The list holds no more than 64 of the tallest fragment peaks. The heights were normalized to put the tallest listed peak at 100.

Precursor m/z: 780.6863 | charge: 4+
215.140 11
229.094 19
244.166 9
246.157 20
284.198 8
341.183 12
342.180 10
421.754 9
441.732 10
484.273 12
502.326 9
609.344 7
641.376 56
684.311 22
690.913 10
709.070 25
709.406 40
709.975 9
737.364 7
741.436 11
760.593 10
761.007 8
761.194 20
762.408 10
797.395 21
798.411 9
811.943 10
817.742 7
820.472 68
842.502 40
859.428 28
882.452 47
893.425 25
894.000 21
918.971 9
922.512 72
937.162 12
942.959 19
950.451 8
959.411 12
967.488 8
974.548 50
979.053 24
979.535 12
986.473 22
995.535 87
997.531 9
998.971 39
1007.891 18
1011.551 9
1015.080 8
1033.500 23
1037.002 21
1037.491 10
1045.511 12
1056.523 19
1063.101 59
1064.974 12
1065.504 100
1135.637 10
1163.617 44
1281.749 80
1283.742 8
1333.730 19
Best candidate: VVLNDGHFIPALGFGTTVPDKVPKDELIK
Conf.: 0.90
Monoisotopic mass: 3118.7067 Da; Precursor error: +3.0 ppm; Share of listed intensity explained: 51%; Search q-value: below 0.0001; Neutral mass: 3118.716 Da; Order not fixed by the main ion series: V1-F8, P10-A11, G15-T16, P19-V22, P23-D25, E26-K29
Fragment matches:
215.140 11 unassigned
229.094 19 unassigned
244.166 9 unassigned
246.157 20 unassigned
284.198 8 unassigned
341.183 12 PDK internal
342.180 10 unassigned
421.754 9 y7(2+)
441.732 10 b8(2+)
484.273 12 unassigned
502.326 9 y4
609.344 7 unassigned
641.376 56 y11(2+)
684.311 22 unassigned
690.913 10 y12(2+)
709.070 25 y20(3+)
709.406 40 y20(3+)+i
709.975 9 unassigned
737.364 7 unassigned
741.436 11 y13(2+)
760.593 10 unassigned
761.007 8 unassigned
761.194 20 unassigned
762.408 10 unassigned
797.395 21 unassigned
798.411 9 unassigned
811.943 10 unassigned
817.742 7 unassigned
820.472 68 y15(2+)
842.502 40 y7
859.428 28 unassigned
882.452 47 b8
893.425 25 unassigned
894.000 21 y16(2+)
918.971 9 unassigned
922.512 72 y17(2+)
937.162 12 unassigned
942.959 19 unassigned
950.451 8 unassigned
959.411 12 unassigned
967.488 8 unassigned
974.548 50 unassigned
979.053 24 y18(2+)
979.535 12 unassigned
986.473 22 unassigned
995.535 87 b9
997.531 9 unassigned
998.971 39 unassigned
1007.891 18 unassigned
1011.551 9 unassigned
1015.080 8 unassigned
1033.500 23 unassigned
1037.002 21 unassigned
1037.491 10 unassigned
1045.511 12 unassigned
1056.523 19 unassigned
1063.101 59 y20(2+)
1064.974 12 unassigned
1065.504 100 unassigned
1135.637 10 a11
1163.617 44 b11
1281.749 80 y11
1283.742 8 unassigned
1333.730 19 b13

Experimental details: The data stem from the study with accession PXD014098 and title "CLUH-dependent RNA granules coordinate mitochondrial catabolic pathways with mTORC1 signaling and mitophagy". The sample was sourced from Mus musculus. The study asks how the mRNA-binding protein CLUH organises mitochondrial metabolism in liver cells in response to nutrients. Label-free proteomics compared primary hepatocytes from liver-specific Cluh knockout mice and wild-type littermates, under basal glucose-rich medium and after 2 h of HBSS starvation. Recorded for this sample: material: primary hepatocytes; genotype: liver-specific Cluh knockout. The peptides result from digestion with trypsin. The spectra come from Q Exactive, and fragmentation was by HCD.